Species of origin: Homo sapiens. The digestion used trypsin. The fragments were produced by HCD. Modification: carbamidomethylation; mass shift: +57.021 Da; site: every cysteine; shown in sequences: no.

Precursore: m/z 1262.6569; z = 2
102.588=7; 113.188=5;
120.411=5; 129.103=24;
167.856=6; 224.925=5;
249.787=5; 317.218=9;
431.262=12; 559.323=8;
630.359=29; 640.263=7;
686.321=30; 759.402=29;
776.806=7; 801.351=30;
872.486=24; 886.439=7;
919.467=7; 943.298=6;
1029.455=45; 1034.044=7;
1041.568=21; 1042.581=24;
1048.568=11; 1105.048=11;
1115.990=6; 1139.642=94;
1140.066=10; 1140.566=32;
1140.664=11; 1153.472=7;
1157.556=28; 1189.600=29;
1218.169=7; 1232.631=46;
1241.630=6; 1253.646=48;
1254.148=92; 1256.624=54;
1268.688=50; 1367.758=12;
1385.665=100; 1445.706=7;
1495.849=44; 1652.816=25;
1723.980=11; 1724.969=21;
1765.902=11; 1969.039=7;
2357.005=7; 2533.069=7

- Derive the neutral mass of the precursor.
  2523.299 Da = 2 × (m/z − 1.00728).

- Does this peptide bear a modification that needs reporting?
  Reportable modification: yes; cyclisation to pyroglutamate on the N-terminus.

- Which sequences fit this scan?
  {"(pyro)-QMSVKEDLDKVEPAVIEAQNAVK": 0.99}

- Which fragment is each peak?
  1385.665 = b12, 1139.642 = y11, 1254.148 = precursor-NH3²⁺, 1256.624 = b11, 1268.688 = y12, 1253.646 = precursor-H2O²⁺, 1029.455 = b9, 1495.849 = y14, 686.321 = b6, 801.351 = b7, 1189.600 = b22²⁺, 630.359 = y6, 759.402 = y7, 1157.556 = b10, 1652.816 = b15, 872.486 = y8, 1042.581 = y10, 129.103 = y1-H2O, 1724.969 = y16+i, 431.262 = y4, 1367.758 = y13, 1048.568 = y19²⁺, 1723.980 = y16, 1765.902 = b16, 1140.066 = b21²⁺, 317.218 = y3, 559.323 = y5

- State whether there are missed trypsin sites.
  No cut occurred after K5 and K10, so the count is 2.